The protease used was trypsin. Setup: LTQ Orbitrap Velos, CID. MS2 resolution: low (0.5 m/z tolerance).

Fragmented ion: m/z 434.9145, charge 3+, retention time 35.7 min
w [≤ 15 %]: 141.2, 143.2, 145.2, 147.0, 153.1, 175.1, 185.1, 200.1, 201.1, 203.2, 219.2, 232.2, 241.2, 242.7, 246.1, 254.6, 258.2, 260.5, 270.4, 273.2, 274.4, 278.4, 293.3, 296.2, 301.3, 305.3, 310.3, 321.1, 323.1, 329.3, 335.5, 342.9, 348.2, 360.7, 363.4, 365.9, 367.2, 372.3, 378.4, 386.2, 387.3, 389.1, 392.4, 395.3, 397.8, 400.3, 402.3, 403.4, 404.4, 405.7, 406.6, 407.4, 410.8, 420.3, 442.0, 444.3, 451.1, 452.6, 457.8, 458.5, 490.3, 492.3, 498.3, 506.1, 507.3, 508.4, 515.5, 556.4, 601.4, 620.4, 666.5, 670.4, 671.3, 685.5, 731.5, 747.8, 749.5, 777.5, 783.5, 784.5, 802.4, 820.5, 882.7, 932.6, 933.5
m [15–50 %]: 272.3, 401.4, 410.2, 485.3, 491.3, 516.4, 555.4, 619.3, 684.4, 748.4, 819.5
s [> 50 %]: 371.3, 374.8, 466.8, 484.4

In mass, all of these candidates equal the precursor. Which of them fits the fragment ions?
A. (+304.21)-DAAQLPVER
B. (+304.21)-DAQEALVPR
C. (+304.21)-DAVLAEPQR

The answer is (+304.21)-DAQEALVPR, option B.

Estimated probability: 99%
Fragment assignments:
y4 2+: 242.7
y2: 272.3
y5 2+: 278.4
b3 2+: 310.3
y6 2+: 342.9
b4-H2O 2+: 365.9
y3: 371.3
y3 isotope: 372.3
b4 2+: 374.8
b5-H2O 2+: 401.4
b5 2+: 410.2
b6 2+: 466.8
y4: 484.4
y4 isotope: 485.3
b2: 491.3
b2 isotope: 492.3
b7 2+: 516.4
y5: 555.4
y5 isotope: 556.4
b3: 619.3
b3 isotope: 620.4
y6: 684.4
y6 isotope: 685.5
b4: 748.4
b4 isotope: 749.5
b5-NH3: 802.4
b5: 819.5
b5 isotope: 820.5
b6: 932.6
b6 isotope: 933.5